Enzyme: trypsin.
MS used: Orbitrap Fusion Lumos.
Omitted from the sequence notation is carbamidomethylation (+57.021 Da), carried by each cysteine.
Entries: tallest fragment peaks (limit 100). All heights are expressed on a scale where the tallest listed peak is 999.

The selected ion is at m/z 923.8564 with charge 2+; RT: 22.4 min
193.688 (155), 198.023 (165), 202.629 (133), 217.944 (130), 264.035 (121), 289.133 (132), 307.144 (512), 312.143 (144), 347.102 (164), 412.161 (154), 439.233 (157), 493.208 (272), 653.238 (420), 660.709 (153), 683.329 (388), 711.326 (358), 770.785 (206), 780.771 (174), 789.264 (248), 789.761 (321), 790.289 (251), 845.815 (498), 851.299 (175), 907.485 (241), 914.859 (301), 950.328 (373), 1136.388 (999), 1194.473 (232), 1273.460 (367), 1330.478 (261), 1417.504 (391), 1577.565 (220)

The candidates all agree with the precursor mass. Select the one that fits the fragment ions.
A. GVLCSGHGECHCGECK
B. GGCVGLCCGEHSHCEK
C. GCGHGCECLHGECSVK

The answer is A. Number of matched b and y ions: 15 for A, 0 for B and 0 for C.

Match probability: 99%
Fragment ions: y9 1136.388, y2 307.144, y14++ 845.815, y5 653.238, y12 1417.504, a7 683.329, y7 950.328, y10 1273.460, b7 711.326, y13++ isotope 789.761, precursor-H2O++ 914.859, y4 493.208, y11 1330.478, y6 790.289, y13++ 789.264, b11 1194.473, y13 1577.565, b14++ 770.785, y13-NH3++ 780.771, int. GEC 347.102, y2-H2O 289.133